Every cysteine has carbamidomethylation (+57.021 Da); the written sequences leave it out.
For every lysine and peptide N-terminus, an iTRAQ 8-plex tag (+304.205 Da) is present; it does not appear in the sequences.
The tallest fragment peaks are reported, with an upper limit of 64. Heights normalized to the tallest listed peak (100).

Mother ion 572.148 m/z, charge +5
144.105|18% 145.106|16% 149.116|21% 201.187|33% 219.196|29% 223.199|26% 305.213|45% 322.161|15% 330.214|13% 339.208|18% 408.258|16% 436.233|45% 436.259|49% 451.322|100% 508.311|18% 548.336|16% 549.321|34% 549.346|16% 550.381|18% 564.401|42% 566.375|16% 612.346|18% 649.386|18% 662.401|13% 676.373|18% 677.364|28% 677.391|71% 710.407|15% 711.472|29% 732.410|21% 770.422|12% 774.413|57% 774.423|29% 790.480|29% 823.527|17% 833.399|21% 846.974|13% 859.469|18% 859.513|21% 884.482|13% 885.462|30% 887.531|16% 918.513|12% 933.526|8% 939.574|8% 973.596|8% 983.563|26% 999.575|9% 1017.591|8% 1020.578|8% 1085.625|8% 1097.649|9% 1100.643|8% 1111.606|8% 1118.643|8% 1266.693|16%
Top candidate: MLQIQPEKDIIVEFIK 99%
PTMs: only the fixed ones
Theoretical neutral mass: 2855.6963 Da
Intensity explained: 32%
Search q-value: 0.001
Organism: Felis catus
Neutral mass: 2855.704 Da
Annotation:
144.105|18%[?] 145.106|16%[?] 149.116|21%[?] 201.187|33%[?] 219.196|29%[?] 223.199|26%[?] 305.213|45%[intact tag] 322.161|15%[?] 330.214|13%[?] 339.208|18%[?] 408.258|16%[a1] 436.233|45%[?] 436.259|49%[b1] 451.322|100%[y1] 508.311|18%[?] 548.336|16%[?] 549.321|34%[?] 549.346|16%[b2] 550.381|18%[?] 564.401|42%[y2] 566.375|16%[?] 612.346|18%[?] 649.386|18%[?] 662.401|13%[?] 676.373|18%[?] 677.364|28%[?] 677.391|71%[b3] 710.407|15%[?] 711.472|29%[y3] 732.410|21%[?] 770.422|12%[?] 774.413|57%[?] 774.423|29%[?] 790.480|29%[b4] 823.527|17%[?] 833.399|21%[?] 846.974|13%[?] 859.469|18%[?] 859.513|21%[?] 884.482|13%[?] 885.462|30%[?] 887.531|16%[?] 918.513|12%[?] 933.526|8%[?] 939.574|8%[y5] 973.596|8%[?] 983.563|26%[?] 999.575|9%[?] 1017.591|8%[?] 1020.578|8%[?] 1085.625|8%[?] 1097.649|9%[?] 1100.643|8%[?] 1111.606|8%[?] 1118.643|8%[?] 1266.693|16%[?]

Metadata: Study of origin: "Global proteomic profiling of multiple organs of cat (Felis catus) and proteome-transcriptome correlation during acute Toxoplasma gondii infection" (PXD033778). The material is from Felis catus. Cats were orally infected with Toxoplasma gondii PRU cysts or given PBS, and six organs were harvested on day 7 post-infection. iTRAQ 8-plex proteomics compared infected and control cats in each organ. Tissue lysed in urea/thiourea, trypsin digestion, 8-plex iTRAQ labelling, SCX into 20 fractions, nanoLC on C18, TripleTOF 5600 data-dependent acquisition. Sample conditions: time: 7 days post-infection. Protease used: trypsin. Spectra from TripleTOF 5600.